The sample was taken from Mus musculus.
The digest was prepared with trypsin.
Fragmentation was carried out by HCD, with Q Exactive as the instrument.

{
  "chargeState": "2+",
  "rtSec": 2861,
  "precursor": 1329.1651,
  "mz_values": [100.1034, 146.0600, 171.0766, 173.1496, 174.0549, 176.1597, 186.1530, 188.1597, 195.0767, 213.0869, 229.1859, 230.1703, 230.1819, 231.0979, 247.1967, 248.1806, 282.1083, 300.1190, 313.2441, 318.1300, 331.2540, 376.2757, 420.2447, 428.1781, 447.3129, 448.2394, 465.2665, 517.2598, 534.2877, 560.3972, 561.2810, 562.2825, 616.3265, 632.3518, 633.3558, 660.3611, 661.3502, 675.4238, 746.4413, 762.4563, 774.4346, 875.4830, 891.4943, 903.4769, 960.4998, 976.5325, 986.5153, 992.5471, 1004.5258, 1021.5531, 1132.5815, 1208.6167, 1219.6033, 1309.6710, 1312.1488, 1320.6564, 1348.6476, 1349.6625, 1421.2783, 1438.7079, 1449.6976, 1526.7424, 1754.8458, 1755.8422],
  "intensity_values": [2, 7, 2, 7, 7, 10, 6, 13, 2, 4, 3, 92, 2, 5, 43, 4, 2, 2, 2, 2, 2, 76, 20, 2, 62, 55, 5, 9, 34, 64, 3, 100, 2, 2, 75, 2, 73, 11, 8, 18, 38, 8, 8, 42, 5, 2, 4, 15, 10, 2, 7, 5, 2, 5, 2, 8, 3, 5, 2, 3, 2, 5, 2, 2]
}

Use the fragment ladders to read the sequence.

The precursor, m/z 1329.1651 with charge state 2+, has neutral mass 2656.316 Da.

y series, read from the C-terminus, beginning at water plus a proton (19.018):
y1 376.2757: +357.2579 = K(+229.16)
y2 447.3129: +71.0372 = A
y3 560.3972: +113.0843 = L/I
y4 675.4238: +115.0266 = D
y5 762.4563: +87.0325 = S
y6 891.4943: +129.0380 = E
y7 992.5471: +101.0528 = T
y9 1208.6167: +216.0696 = perhaps D + T, or E + S (order unknown)
y10 1309.6710: +101.0543 = T
y11 1438.7079: +129.0369 = E
y? 1754.8458: +316.1379 = perhaps C(+57.02) + R (order unknown)
From: last y ion; to: whole peptide (MH+); difference: 902.48 = an open gap

From the N-terminus, the b series, with one proton (1.007) as its origin:
b? 448.2394: +447.2321 = perhaps A + M(+15.99), or M + S, after taking off the terminal +229.16 (order unknown)
b? 562.2825: +114.0431 = N
b? 661.3502: +99.0677 = V
b? 774.4346: +113.0844 = L/I
b? 903.4769: +129.0423 = E
b? 1004.5258: +101.0489 = T
b? 1132.5815: +128.0557 = Q
b? 1348.6476: +216.0661 = perhaps D + T, or E + S (order unknown)
b? 1449.6976: +101.0500 = T

The complement of y 1438.7079 lies 87.04 from b 1132.5815: S

So far the sequence reads <447.2321>NVLETQSET<216.0696>TESDLAK[TMT6plex], with masses in place of the unread parts. Any L could be I.

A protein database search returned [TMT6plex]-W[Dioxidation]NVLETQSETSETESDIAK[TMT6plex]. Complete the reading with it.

The gap of 447.2321 is [TMT6plex]-W[Dioxidation], calculated 447.232.
The gap of 216.0696 is SE, calculated 216.075.
Total: 2656.312 Da calculated, 2656.316 Da from the precursor.

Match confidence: fairly high
Labelled peaks:
213.0869 int(ET-H2O)
230.1703 intact tag
231.0979 int(ET)
300.1190 int(SET-H2O)
318.1300 int(SET)
376.2757 y1
420.2447 a1
447.3129 y2
448.2394 b1
534.2877 a2
560.3972 y3
562.2825 b2
633.3558 a3
661.3502 b3
675.4238 y4
746.4413 a4
762.4563 y5
774.4346 b4
875.4830 a5
891.4943 y6
903.4769 b5
976.5325 a6
986.5153 b6-H2O
992.5471 y7
1004.5258 b6
1132.5815 b7
1208.6167 y9
1309.6710 y10
1320.6564 precursor-NH3^2+
1348.6476 b9
1438.7079 y11
1449.6976 b10
1754.8458 y14
1755.8422 y14 iso1